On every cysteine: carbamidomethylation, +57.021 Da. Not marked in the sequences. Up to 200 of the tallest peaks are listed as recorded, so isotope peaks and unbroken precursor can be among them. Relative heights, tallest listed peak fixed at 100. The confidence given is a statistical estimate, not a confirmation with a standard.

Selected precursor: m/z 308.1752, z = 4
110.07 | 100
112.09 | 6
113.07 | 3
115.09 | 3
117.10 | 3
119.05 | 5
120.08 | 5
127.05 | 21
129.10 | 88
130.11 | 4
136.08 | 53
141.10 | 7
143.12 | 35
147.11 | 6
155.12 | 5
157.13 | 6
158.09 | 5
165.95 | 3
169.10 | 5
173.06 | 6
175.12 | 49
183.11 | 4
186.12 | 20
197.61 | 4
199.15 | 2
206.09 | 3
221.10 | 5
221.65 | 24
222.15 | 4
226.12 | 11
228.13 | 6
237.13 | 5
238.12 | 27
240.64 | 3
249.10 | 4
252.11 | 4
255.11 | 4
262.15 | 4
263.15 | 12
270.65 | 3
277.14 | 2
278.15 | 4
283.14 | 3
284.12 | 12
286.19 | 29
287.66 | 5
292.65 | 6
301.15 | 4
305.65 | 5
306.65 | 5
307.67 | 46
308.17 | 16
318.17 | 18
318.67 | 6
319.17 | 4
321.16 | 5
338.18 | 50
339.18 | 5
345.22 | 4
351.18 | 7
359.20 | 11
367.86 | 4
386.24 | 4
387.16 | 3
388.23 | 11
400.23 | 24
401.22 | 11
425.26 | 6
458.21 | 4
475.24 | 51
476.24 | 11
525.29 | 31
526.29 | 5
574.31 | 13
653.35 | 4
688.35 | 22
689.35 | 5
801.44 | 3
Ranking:
  KGDKINVHYR [0.99]
Modified residues: none; Precursor error: +3.3 ppm; Intensity explained: 50%; Bond coverage: 9 of 9; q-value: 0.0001; Source protein: FK506-binding protein 2 (fkr-5, O60046); Species: Neurospora crassa; Precursor neutral mass: 1228.672 Da; Stretches of unproven order: none
Labelled peaks: Imm-H (110.07); Imm-R-NH3 (112.09); Imm-Y (136.08); y1-NH3 (158.09); b2-NH3 (169.10); int(GD) (173.06); y1 (175.12); b2 (186.12); int(IN) (228.13); int(VH) (237.13); y3++ (238.12); b3-H2O (283.14); b3-NH3 (284.12); y4++ (287.66); b3 (301.15); parent++++ (308.17); y2-NH3 (321.16); y2 (338.18); y2 isotope (339.18); int(NVH) (351.18); y9+++ (367.86); y6++ (401.22); y3-NH3 (458.21); y3 (475.24); y3 isotope (476.24); y4 (574.31); y5 (688.35); y5 isotope (689.35); y6 (801.44)

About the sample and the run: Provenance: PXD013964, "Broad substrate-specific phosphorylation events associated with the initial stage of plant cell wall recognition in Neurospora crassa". The sample analysed here came from Neurospora crassa. Experimental condition: strain: FGSC 2489; genotype: wild type; medium: Vogel's salts, pre-grown on 2% sucrose; treatment: glucomannodextrins; dose: 2 mM; time: 2 minute. Proteolytic enzyme: trypsin. Instrument = Q Exactive.